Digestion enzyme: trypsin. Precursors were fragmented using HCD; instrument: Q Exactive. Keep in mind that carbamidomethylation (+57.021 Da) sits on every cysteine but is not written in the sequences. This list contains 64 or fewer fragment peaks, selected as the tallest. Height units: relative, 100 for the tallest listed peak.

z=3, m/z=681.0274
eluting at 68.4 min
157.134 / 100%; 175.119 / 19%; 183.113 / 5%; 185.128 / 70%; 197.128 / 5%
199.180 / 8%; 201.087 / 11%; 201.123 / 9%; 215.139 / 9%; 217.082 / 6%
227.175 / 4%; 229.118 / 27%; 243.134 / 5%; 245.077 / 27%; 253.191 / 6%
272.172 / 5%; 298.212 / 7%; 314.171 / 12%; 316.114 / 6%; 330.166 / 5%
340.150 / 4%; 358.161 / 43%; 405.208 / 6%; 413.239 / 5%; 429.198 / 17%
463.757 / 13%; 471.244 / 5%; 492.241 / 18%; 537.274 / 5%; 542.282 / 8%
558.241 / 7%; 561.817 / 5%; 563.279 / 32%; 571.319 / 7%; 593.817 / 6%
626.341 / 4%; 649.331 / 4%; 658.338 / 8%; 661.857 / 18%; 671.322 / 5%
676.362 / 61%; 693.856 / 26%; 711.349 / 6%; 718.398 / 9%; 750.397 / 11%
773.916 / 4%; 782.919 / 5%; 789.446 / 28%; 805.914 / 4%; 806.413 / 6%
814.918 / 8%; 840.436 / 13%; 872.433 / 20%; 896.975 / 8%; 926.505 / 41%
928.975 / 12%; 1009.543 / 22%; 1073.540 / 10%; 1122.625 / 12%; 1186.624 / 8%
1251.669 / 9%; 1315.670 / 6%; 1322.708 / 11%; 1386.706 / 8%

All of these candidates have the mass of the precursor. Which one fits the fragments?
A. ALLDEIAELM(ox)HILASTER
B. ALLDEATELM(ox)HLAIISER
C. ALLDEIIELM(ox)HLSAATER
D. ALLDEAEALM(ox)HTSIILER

Choice A, ALLDEIAELM(ox)HILASTER. Tally of matched b and y ions: 24 for A, 9 for B, 12 for C and 9 for D.

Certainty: 0.99
Fragment matches: 157.134 [a2]; 175.119 [y1]; 185.128 [b2]; 199.180 [int LL-CO]; 201.087 [int AE]; 201.123 [int LD-CO]; 215.139 [int EI-CO]; 217.082 [int DE-CO]; 227.175 [int LL]; 229.118 [int LD]; 243.134 [int EI]; 245.077 [int DE]; 298.212 [b3]; 314.171 [int EIA]; 340.150 [int LDE-H2O]; 358.161 [int LDE]; 405.208 [y3]; 413.239 [b4]; 429.198 [int DEIA]; 463.757 [y8++]; 471.244 [int LLDE]; 492.241 [y4]; 537.274 [y9++]; 542.282 [b5]; 561.817 [y10-CH4SO++]; 563.279 [y5]; 593.817 [y10++]; 626.341 [y11-CH4SO++]; 649.331 [y11-H2O++]; 658.338 [y11++]; 661.857 [y12-CH4SO++]; 676.362 [y6]; 693.856 [y12++]; 718.398 [y13-CH4SO++]; 750.397 [y13++]; 782.919 [y14-CH4SO++]; 789.446 [y7]; 805.914 [y14-H2O++]; 806.413 [y14-NH3++]; 814.918 [y14++]; 840.436 [y15-CH4SO++]; 872.433 [y15++]; 896.975 [y16-CH4SO++]; 926.505 [y8]; 928.975 [y16++]; 1009.543 [y9-CH4SO]; 1073.540 [y9]; 1122.625 [y10-CH4SO]; 1186.624 [y10]; 1251.669 [y11-CH4SO]; 1315.670 [y11]; 1322.708 [y12-CH4SO]; 1386.706 [y12]